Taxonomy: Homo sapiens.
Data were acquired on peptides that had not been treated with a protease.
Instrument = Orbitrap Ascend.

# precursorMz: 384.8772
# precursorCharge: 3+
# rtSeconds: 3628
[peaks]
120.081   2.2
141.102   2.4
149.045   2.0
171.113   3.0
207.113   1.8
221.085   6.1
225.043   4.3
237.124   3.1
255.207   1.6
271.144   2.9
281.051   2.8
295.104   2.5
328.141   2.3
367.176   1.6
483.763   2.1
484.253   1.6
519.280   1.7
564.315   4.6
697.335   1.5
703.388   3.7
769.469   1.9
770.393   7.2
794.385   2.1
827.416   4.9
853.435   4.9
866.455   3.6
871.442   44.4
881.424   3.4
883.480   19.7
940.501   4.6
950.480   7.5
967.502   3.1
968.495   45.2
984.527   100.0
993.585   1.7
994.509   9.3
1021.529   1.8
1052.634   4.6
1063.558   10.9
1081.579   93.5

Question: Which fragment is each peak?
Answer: 564.315 -> y4 | 883.480 -> y6 +YR | 984.527 -> y7 +T | 1081.579 -> y8 +P | 1021.529 -> b8 | 703.388 -> y5-NH3 | 866.455 -> y6-NH3 | 967.502 -> y7-NH3 | 483.763 -> y7-H2O²⁺ | 484.253 -> y7-NH3²⁺ | 141.102 -> a2 | 794.385 -> int. PTYRFE | 120.081 -> immonium F

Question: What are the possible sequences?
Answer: APTYRFERL [0.99]

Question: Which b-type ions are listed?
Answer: b8.

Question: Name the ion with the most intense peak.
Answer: The m/z 984.527 peak is y7, meaning the last 7 residues (TYRFERL), charge 1+.

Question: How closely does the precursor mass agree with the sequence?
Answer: Taking 384.8769 as the calculated m/z, the error equals +0.9 ppm.

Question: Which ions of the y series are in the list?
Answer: y4, y6, y7 and y8.